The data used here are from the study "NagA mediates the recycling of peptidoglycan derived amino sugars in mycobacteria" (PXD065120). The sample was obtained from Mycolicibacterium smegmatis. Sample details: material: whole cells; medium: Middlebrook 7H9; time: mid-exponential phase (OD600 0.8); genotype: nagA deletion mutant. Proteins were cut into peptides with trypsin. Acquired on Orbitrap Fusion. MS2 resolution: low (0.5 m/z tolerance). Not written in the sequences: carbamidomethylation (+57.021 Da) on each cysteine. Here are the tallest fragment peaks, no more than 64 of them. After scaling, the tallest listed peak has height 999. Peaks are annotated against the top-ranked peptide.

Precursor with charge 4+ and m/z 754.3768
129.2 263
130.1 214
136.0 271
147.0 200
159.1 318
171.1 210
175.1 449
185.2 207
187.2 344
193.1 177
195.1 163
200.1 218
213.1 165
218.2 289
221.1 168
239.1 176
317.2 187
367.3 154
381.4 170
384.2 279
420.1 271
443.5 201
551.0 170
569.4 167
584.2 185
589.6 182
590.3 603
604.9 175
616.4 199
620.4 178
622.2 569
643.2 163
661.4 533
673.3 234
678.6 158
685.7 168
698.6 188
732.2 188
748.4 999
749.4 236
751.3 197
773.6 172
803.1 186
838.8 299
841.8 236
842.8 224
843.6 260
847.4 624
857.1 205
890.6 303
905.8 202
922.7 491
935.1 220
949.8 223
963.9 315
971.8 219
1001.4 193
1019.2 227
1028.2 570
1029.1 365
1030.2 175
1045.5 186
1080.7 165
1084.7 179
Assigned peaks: 147.0 y1; 200.1 y2-H2O; 218.2 y2; 384.2 b3; 420.1 y4; 590.3 y6; 604.9 b10²⁺; 622.2 b5; 661.4 y7; 748.4 y8; 749.4 y8 M+1; 751.3 b6; 847.4 y9; 890.6 b16-H2O²⁺; 935.1 b17²⁺; 963.9 b18²⁺; 1019.2 b19-H2O²⁺; 1028.2 b19²⁺; 1084.7 b20²⁺
Hits:
#1 VFHHTEVDDKFSGQGLAGELVSAGLSDAK | almost certain, 99%
Chemical formula: C132H204N36O45 | Calculated monoisotopic mass: 3013.4781 Da | Precursor error: -0.0 ppm | Cleavages seen: 14 of 28 | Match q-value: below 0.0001 | Order taken from the database: V1-H3, H4-T5, V7-K10, F11-A17, G24-L25, S26-D27